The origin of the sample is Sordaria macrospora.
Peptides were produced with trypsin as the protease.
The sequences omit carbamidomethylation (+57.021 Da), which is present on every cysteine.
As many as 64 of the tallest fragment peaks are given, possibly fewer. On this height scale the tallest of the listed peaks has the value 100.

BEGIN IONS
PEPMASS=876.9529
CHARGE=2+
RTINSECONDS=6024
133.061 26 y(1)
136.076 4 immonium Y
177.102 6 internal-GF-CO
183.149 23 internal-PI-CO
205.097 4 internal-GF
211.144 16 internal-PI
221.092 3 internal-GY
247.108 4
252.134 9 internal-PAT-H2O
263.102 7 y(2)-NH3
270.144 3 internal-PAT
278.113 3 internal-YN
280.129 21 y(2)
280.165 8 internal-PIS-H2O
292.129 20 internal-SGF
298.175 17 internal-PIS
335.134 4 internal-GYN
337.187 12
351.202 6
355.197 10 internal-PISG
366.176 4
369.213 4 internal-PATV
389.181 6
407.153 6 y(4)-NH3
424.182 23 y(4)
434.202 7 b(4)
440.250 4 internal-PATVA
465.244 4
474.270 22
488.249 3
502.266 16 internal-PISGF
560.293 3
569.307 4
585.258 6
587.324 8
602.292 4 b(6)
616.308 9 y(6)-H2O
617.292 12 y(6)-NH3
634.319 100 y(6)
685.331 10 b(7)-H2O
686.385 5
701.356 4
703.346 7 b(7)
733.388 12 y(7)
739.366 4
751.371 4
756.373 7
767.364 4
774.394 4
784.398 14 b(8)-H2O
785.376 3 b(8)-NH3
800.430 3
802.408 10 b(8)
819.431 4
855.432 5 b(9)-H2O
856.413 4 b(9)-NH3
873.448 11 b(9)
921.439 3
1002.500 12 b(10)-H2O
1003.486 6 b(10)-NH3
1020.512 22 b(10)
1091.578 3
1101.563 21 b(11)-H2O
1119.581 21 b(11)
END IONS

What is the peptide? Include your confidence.
VGYNPATVAFVPISGFN
Match confidence: high, 99%

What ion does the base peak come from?
The annotation at m/z 634.319 is y(6), which stands for the last 6 residues (PISGFN), charge 1+.